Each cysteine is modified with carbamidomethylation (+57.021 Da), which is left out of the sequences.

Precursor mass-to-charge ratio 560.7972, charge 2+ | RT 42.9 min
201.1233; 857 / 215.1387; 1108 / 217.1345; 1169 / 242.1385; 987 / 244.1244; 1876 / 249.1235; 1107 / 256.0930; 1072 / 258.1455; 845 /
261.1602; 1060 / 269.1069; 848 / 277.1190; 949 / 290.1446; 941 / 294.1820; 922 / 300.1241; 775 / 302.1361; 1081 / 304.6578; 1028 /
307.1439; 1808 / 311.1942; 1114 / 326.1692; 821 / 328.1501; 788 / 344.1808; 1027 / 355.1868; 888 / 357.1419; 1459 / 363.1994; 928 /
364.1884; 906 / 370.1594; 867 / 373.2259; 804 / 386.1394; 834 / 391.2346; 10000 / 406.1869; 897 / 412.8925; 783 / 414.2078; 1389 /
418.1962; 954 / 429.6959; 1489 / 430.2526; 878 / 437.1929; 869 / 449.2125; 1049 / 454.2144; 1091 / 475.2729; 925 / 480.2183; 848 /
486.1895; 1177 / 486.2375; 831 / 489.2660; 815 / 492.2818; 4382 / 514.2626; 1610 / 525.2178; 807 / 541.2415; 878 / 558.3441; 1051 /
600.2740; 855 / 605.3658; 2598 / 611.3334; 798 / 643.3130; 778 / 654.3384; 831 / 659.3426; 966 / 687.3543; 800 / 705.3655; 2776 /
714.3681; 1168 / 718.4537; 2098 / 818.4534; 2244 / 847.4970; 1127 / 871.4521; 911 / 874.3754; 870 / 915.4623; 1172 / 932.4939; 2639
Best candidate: GDTEIITPFK, probability 99%
Molecular formula: C51H81N11O17
Precursor mass error: -1.2 ppm
Matched intensity: 30%
Backbone bonds with an ion: 6 of 9
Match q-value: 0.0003
Order not fixed by the main ion series: G1-T3, F9-K10
Explained peaks:
201.1233; 857 "unknown" / 215.1387; 1108 "unknown" / 217.1345; 1169 "unknown" / 242.1385; 987 "unknown" / 244.1244; 1876 "unknown" / 249.1235; 1107 "unknown" / 256.0930; 1072 "b3-H2O" / 258.1455; 845 "unknown" /
261.1602; 1060 "unknown" / 269.1069; 848 "unknown" / 277.1190; 949 "unknown" / 290.1446; 941 "unknown" / 294.1820; 922 "y2" / 300.1241; 775 "unknown" / 302.1361; 1081 "unknown" / 304.6578; 1028 "unknown" /
307.1439; 1808 "unknown" / 311.1942; 1114 "unknown" / 326.1692; 821 "internal-TEI-H2O" / 328.1501; 788 "unknown" / 344.1808; 1027 "internal-TEI" / 355.1868; 888 "unknown" / 357.1419; 1459 "unknown" / 363.1994; 928 "unknown" /
364.1884; 906 "unknown" / 370.1594; 867 "unknown" / 373.2259; 804 "y3-H2O" / 386.1394; 834 "unknown" / 391.2346; 10000 "y3" / 406.1869; 897 "unknown" / 412.8925; 783 "unknown" / 414.2078; 1389 "unknown" /
418.1962; 954 "unknown" / 429.6959; 1489 "unknown" / 430.2526; 878 "unknown" / 437.1929; 869 "unknown" / 449.2125; 1049 "unknown" / 454.2144; 1091 "unknown" / 475.2729; 925 "unknown" / 480.2183; 848 "unknown" /
486.1895; 1177 "unknown" / 486.2375; 831 "unknown" / 489.2660; 815 "unknown" / 492.2818; 4382 "y4" / 514.2626; 1610 "unknown" / 525.2178; 807 "unknown" / 541.2415; 878 "unknown" / 558.3441; 1051 "unknown" /
600.2740; 855 "unknown" / 605.3658; 2598 "y5" / 611.3334; 798 "unknown" / 643.3130; 778 "unknown" / 654.3384; 831 "unknown" / 659.3426; 966 "unknown" / 687.3543; 800 "unknown" / 705.3655; 2776 "unknown" /
714.3681; 1168 "unknown" / 718.4537; 2098 "y6" / 818.4534; 2244 "unknown" / 847.4970; 1127 "y7" / 871.4521; 911 "unknown" / 874.3754; 870 "unknown" / 915.4623; 1172 "unknown" / 932.4939; 2639 "unknown"

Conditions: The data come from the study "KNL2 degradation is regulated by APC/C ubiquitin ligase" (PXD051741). The sample derives from Arabidopsis thaliana. Digestion enzyme: trypsin. MS used: maXis.